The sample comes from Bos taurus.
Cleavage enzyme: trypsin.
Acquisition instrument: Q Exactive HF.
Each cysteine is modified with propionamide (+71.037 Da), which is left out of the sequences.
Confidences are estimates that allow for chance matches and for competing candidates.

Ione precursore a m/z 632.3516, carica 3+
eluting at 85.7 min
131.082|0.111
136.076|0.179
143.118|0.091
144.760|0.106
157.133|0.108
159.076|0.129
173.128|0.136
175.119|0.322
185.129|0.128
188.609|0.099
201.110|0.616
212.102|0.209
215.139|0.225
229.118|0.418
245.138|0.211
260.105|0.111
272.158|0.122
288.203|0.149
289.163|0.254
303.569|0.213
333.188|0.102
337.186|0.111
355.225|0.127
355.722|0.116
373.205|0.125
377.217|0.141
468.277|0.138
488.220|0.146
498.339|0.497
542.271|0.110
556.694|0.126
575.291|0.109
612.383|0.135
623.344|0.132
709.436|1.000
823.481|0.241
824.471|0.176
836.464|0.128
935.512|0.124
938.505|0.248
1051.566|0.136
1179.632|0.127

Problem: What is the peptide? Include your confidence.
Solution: SALTLVMGALDNPNPILR (0.99)

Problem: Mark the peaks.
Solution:
131.08	a2
157.13	int. AL-CO
159.08	b2
175.12	y1
185.13	int. AL
212.10	int. NP
215.14	int. LT
229.12	int. LD
260.11	int. MGA
272.16	b3
288.20	y2
355.23	y6++
373.21	b4
468.28	b5-H2O
498.34	y4
612.38	y5
709.44	y6
823.48	y7
938.51	y8

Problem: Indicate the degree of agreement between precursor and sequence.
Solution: The m/z should be 632.3521 in theory, so the error is -0.9 ppm.